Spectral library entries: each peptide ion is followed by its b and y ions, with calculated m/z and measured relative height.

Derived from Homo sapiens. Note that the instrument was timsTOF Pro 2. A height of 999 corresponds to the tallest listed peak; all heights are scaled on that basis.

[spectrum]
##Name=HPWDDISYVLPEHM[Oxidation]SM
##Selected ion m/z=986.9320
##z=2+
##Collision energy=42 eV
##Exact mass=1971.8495
m/z	Rel. Int.	label
764.336	999	b6
521.185	736	y4
421.198	626	b3
1322.612	571	y11
1226.584	516	b10
1113.500	439	b9
860.364	428	y7
747.280	395	y6
1209.528	296	y10
851.368	285	b7
959.432	263	y8
651.252	252	b5
1014.432	110	b8

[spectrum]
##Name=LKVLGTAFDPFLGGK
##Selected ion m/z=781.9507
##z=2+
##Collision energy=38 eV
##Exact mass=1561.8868
m/z	Rel. Int.	label
374.240	999	y4
242.186	646	b2
618.361	580	y6
454.339	448	b4
830.513	404	b8
880.456	389	y8
261.156	375	y3
733.388	375	y7
1109.563	309	y11
1052.541	301	y10
945.540	257	b9
683.445	250	b7
951.493	213	y9
1042.593	103	b10
1222.647	81	y12
1321.715	81	y13
341.255	73	b3
521.308	73	y5

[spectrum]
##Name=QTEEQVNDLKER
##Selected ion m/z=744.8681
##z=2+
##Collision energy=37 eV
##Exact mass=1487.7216
m/z	Rel. Int.	label
304.162	999	y2
1259.623	868	y10
545.341	833	y4
616.257	809	b5
774.410	809	y6
432.257	738	y3
873.479	725	y7
488.199	666	b4
359.156	559	b3
715.326	559	b6
1057.480	250	b9
1130.580	131	y9
660.367	119	y5
1001.537	119	y8